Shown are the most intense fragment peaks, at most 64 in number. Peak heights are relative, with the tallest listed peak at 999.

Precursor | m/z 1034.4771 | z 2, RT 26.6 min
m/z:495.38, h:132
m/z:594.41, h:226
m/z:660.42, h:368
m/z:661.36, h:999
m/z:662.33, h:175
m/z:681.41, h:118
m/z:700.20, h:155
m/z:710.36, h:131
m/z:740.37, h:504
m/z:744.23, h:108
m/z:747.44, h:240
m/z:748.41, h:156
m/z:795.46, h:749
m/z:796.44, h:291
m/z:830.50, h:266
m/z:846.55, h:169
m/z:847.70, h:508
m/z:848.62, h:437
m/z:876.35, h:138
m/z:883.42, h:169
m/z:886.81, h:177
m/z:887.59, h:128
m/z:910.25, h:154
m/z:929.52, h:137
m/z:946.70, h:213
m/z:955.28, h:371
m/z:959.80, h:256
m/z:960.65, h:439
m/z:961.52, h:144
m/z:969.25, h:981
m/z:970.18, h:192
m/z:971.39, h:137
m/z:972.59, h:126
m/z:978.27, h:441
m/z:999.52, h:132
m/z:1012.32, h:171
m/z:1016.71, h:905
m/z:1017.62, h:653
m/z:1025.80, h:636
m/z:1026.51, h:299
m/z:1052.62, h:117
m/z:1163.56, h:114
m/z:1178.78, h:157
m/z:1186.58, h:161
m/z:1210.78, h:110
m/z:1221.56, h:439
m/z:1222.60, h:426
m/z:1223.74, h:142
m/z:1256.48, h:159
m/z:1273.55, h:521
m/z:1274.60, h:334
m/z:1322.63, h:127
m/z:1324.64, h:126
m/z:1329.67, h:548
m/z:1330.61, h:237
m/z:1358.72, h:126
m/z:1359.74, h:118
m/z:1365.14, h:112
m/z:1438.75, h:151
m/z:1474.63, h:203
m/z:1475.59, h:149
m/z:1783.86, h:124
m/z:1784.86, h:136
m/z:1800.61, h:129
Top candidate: RQPIVSNPC[Carbamidomethyl]GTNNGGC[Carbamidomethyl]SHL
ID confidence: firm, 99%
Molecular formula: C82H134N30O29S2
Monoisotopic mass: 2066.9374 Da
Mass error: +1.1 ppm
Intensity explained: 30%
Bonds covered: 10 of 18
Order not shown by the fragments: R1-Q2, P3-I4, P8-C9, G10-T11, G14-H18
Ions assigned:
m/z:495.38, h:132, assignment:b4
m/z:594.41, h:226, assignment:b5
m/z:660.42, h:368, assignment:?
m/z:661.36, h:999, assignment:?
m/z:662.33, h:175, assignment:?
m/z:681.41, h:118, assignment:b6
m/z:700.20, h:155, assignment:?
m/z:710.36, h:131, assignment:?
m/z:740.37, h:504, assignment:?
m/z:744.23, h:108, assignment:y7
m/z:747.44, h:240, assignment:?
m/z:748.41, h:156, assignment:?
m/z:795.46, h:749, assignment:b7
m/z:796.44, h:291, assignment:b7 isotope
m/z:830.50, h:266, assignment:?
m/z:846.55, h:169, assignment:?
m/z:847.70, h:508, assignment:?
m/z:848.62, h:437, assignment:?
m/z:876.35, h:138, assignment:?
m/z:883.42, h:169, assignment:?
m/z:886.81, h:177, assignment:?
m/z:887.59, h:128, assignment:?
m/z:910.25, h:154, assignment:?
m/z:929.52, h:137, assignment:?
m/z:946.70, h:213, assignment:?
m/z:955.28, h:371, assignment:?
m/z:959.80, h:256, assignment:?
m/z:960.65, h:439, assignment:?
m/z:961.52, h:144, assignment:?
m/z:969.25, h:981, assignment:b18++
m/z:970.18, h:192, assignment:?
m/z:971.39, h:137, assignment:?
m/z:972.59, h:126, assignment:?
m/z:978.27, h:441, assignment:?
m/z:999.52, h:132, assignment:?
m/z:1012.32, h:171, assignment:?
m/z:1016.71, h:905, assignment:?
m/z:1017.62, h:653, assignment:?
m/z:1025.80, h:636, assignment:prec-H2O++
m/z:1026.51, h:299, assignment:?
m/z:1052.62, h:117, assignment:b9
m/z:1163.56, h:114, assignment:?
m/z:1178.78, h:157, assignment:?
m/z:1186.58, h:161, assignment:?
m/z:1210.78, h:110, assignment:b11
m/z:1221.56, h:439, assignment:?
m/z:1222.60, h:426, assignment:?
m/z:1223.74, h:142, assignment:?
m/z:1256.48, h:159, assignment:y12-NH3
m/z:1273.55, h:521, assignment:y12
m/z:1274.60, h:334, assignment:y12 isotope
m/z:1322.63, h:127, assignment:?
m/z:1324.64, h:126, assignment:b12
m/z:1329.67, h:548, assignment:?
m/z:1330.61, h:237, assignment:?
m/z:1358.72, h:126, assignment:?
m/z:1359.74, h:118, assignment:?
m/z:1365.14, h:112, assignment:?
m/z:1438.75, h:151, assignment:b13
m/z:1474.63, h:203, assignment:y14
m/z:1475.59, h:149, assignment:y14 isotope
m/z:1783.86, h:124, assignment:y17
m/z:1784.86, h:136, assignment:y17 isotope
m/z:1800.61, h:129, assignment:?

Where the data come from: The sample was sourced from Homo sapiens. The study asks whether a non-polymerizing form of uromodulin that keeps the external hydrophobic patch (THP+EHP) exists in urine and serum. Uromodulin was immunoprecipitated from human urine (after removing polymerizing THP) or from serum and digested with trypsin or chymotrypsin to map its C terminus by LC-MS/MS with different fragmentation modes. Recorded for this sample: method: Orbitrap Fusion Lumos, chymotrypsin digest, CID. The proteins were cleaved with chymotrypsin. Fragmentation type: CID. Fragment masses are of low resolution, good to about 0.5 m/z.